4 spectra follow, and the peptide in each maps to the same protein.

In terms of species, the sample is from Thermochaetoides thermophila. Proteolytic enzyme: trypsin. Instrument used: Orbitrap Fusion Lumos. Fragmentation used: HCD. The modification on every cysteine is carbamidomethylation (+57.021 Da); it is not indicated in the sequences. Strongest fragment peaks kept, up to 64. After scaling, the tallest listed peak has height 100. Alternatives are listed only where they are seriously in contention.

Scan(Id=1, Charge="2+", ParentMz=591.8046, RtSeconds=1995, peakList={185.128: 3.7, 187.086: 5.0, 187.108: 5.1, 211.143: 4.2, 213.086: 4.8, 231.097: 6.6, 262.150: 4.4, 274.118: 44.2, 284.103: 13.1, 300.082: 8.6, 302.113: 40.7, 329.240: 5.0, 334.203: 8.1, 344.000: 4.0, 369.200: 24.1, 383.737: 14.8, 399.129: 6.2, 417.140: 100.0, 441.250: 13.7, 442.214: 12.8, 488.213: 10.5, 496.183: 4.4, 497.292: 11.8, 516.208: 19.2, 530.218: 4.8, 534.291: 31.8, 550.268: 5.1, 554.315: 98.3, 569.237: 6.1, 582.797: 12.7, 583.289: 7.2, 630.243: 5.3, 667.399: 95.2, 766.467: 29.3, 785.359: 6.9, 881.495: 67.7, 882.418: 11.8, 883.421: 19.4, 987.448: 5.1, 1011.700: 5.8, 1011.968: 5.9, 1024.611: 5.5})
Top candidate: DWDVLGKGHR, confident
Peak assignments: 274.118 a2 | 284.103 b2-H2O | 302.113 b2 | 334.203 y6²⁺ | 369.200 y3 | 383.737 y7²⁺ | 399.129 b3-H2O | 417.140 b3 | 441.250 y8²⁺ | 488.213 a4 | 497.292 y4 | 516.208 b4 | 534.291 y9²⁺ | 554.315 y5 | 582.797 p-H2O²⁺ | 583.289 p-NH3²⁺ | 667.399 y6 | 766.467 y7 | 881.495 y8

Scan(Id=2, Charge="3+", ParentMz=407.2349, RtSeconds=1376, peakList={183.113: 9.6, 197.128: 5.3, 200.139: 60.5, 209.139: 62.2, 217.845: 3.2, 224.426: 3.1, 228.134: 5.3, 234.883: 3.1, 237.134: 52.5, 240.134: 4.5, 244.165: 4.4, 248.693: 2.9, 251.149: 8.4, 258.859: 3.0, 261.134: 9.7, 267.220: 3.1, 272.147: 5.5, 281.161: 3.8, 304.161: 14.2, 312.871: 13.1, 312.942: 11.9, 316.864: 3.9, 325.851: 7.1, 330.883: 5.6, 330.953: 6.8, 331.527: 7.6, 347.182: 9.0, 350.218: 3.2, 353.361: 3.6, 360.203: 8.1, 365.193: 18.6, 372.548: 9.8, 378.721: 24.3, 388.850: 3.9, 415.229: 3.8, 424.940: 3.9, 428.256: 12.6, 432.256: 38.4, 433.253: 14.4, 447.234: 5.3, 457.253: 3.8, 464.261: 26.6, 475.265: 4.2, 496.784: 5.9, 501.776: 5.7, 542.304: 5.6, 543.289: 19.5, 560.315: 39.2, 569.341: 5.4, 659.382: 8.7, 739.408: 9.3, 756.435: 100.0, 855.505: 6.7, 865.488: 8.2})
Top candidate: NIHVPVQKER, confident
Peak assignments: 197.128 internal VP | 200.139 a2 | 209.139 internal HV-CO | 228.134 b2 | 237.134 internal HV | 251.149 internal IH | 272.147 y4-NH3²⁺ | 281.161 b5²⁺ | 304.161 y2 | 331.527 y8³⁺ | 347.182 b3-H2O | 350.218 internal IHV | 365.193 b3 | 378.721 y6²⁺ | 415.229 y3-NH3 | 428.256 y7²⁺ | 432.256 y3 | 433.253 internal HVPV | 447.234 b4-NH3 | 464.261 b4 | 496.784 y8²⁺ | 542.304 y4-H2O | 543.289 y4-NH3 | 560.315 y4 | 659.382 y5 | 739.408 y6-NH3 | 756.435 y6 | 855.505 y7

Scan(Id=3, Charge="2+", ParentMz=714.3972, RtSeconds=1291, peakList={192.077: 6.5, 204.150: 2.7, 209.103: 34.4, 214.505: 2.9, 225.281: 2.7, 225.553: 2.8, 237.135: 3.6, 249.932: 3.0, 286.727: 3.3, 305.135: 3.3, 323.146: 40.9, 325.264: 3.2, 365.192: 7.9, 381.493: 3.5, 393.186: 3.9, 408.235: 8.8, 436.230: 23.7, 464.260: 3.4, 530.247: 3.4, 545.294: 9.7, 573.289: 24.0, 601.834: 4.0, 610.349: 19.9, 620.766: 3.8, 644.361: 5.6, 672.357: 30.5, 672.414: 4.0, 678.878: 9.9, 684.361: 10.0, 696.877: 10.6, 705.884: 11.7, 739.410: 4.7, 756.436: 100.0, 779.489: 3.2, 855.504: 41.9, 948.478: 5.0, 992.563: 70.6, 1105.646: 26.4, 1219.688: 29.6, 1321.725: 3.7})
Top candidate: AHNIHVPVQKER, confident
Peak assignments: 209.103 b2 | 237.135 internal HV | 305.135 b3-H2O | 323.146 b3 | 365.192 internal HNI | 408.235 a4 | 436.230 b4 | 464.260 internal NIHV | 545.294 a5 | 573.289 b5 | 601.834 y10-NH3²⁺ | 610.349 y10²⁺ | 644.361 a6 | 672.357 b6 | 678.878 y11²⁺ | 705.884 p-NH3²⁺ | 739.410 y6-NH3 | 756.436 y6 | 855.504 y7 | 992.563 y8 | 1105.646 y9 | 1219.688 y10

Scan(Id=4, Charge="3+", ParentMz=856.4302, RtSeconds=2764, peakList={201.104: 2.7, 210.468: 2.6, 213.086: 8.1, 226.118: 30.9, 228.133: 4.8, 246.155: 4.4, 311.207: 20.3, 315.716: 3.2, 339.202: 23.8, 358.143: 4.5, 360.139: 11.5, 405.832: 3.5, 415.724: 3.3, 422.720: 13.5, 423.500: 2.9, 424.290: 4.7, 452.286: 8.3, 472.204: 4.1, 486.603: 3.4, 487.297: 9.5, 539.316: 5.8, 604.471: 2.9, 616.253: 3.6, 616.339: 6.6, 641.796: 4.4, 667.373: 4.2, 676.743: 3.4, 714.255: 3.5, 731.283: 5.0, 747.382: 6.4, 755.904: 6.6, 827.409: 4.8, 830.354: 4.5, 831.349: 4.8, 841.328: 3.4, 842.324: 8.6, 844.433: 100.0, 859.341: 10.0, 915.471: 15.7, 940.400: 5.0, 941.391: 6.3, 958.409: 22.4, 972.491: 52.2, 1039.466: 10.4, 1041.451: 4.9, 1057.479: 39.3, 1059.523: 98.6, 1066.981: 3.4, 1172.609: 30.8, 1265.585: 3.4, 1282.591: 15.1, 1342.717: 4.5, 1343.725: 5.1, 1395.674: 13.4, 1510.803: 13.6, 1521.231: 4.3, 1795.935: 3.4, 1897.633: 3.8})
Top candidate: VQDGSEENVVPAGLISGAPMELQAR, confident
Peak assignments: 226.118 internal PAG | 228.133 b2 | 246.155 y2 | 339.202 internal PAGL | 358.143 internal PME | 422.720 y7²⁺ | 452.286 internal PAGLI | 472.204 internal EENV | 487.297 y4 | 539.316 internal PAGLIS | 616.253 b6 | 616.339 y5 | 747.382 y6 | 755.904 y15²⁺ | 827.409 y7-NH3 | 831.349 a8 | 841.328 b8-H2O | 844.433 y7 | 859.341 b8 | 915.471 y8 | 940.400 b9-H2O | 941.391 b9-NH3 | 958.409 b9 | 972.491 y9 | 1039.466 b10-H2O | 1057.479 b10 | 1059.523 y10 | 1172.609 y11 | 1282.591 b13 | 1342.717 y13 | 1343.725 y13 isotope | 1395.674 b14 | 1510.803 y15

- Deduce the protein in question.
  NADH dehydrogenase [ubiquinone] iron-sulfur protein 4, mitochondrial (CTHT_0039340, G0S3Y7, Chaetomium thermophilum).

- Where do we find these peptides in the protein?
  AHNIHVPVQKER (35-46), NIHVPVQKER (37-46), VQDGSEENVVPAGLISGAPMELQAR (81-105), DWDVLGKGHR (130-139).

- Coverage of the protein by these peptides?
  Together they cover 47 out of 210 residues (22%).